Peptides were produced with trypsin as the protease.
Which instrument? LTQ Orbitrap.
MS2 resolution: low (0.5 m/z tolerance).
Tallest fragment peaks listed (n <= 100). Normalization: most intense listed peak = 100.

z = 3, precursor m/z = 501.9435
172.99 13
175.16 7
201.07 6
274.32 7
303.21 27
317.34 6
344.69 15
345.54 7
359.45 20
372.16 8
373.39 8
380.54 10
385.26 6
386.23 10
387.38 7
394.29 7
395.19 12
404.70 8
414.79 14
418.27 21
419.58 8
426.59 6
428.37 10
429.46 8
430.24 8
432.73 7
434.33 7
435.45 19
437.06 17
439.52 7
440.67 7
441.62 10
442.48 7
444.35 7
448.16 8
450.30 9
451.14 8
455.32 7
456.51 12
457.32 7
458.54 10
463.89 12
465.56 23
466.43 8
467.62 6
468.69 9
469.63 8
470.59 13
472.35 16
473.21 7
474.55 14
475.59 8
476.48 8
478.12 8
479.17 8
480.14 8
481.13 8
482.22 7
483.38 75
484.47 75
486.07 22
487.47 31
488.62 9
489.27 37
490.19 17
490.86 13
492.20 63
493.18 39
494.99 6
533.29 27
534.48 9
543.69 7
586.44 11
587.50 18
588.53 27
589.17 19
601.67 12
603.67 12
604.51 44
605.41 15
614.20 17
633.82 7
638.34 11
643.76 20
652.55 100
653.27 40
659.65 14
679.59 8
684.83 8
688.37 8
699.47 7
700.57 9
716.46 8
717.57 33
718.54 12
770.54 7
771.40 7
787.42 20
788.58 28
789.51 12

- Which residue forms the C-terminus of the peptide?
  Residue: lysine (K).

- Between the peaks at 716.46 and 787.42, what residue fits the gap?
  That is a gap of 70.96, so it matches alanine (A) (residue mass 71.04).

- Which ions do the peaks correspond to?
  [(303.21, "y2 +RK"), (418.27, "y3 +D"), (533.29, "y4 +D"), (604.51, "y5 +A"), (717.57, "y6 +L"), (359.45, "y6++"), (588.53, "y10++"), (652.55, "y11++ +K"), (201.07, "b2 +TV"), (716.46, "b6"), (787.42, "b7 +A"), (679.59, "b12++"), (534.48, "y4 isotope"), (605.41, "y5 isotope"), (718.54, "y6 isotope")]

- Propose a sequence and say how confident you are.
  - TVKNC[Carbamidomethyl]LALADDRK (0.99)